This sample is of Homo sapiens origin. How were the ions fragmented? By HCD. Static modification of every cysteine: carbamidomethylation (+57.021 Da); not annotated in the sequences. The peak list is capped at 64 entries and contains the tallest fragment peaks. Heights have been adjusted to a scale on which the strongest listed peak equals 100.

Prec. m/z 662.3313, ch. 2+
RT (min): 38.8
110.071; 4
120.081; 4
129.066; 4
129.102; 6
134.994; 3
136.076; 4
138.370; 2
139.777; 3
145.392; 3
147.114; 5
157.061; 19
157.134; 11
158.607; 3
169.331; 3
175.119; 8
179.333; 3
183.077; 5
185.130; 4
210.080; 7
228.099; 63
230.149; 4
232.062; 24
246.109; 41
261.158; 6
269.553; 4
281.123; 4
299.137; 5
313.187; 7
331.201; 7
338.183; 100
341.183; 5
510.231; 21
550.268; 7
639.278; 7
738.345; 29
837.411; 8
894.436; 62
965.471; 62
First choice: SSAIAGVVEGDYR
Probability correct: 0.99
Mods: none | Calculated mass: 1322.6466 Da | Matched intensity: 80% | Protein match: BBSome complex member BBS2 (BBS2, Q9BXC9) | Residues: 286-298 | Observed mass: 1322.648 Da | Order not shown by the fragments: S1-A3, G10-D11
Labelled peaks:
110.071; 4 = unknown
120.081; 4 = unknown
129.066; 4 = int. AG
129.102; 6 = unknown
134.994; 3 = unknown
136.076; 4 = imm Y
138.370; 2 = unknown
139.777; 3 = unknown
145.392; 3 = unknown
147.114; 5 = unknown
157.061; 19 = b2-H2O
157.134; 11 = int. AI-CO
158.607; 3 = unknown
169.331; 3 = unknown
175.119; 8 = y1
179.333; 3 = unknown
183.077; 5 = unknown
185.130; 4 = int. AI
210.080; 7 = unknown
228.099; 63 = b3-H2O
230.149; 4 = unknown
232.062; 24 = unknown
246.109; 41 = b3
261.158; 6 = unknown
269.553; 4 = unknown
281.123; 4 = unknown
299.137; 5 = unknown
313.187; 7 = int. AIAG
331.201; 7 = unknown
338.183; 100 = y2
341.183; 5 = b4-H2O
510.231; 21 = y4
550.268; 7 = unknown
639.278; 7 = y5
738.345; 29 = y6
837.411; 8 = y7
894.436; 62 = y8
965.471; 62 = y9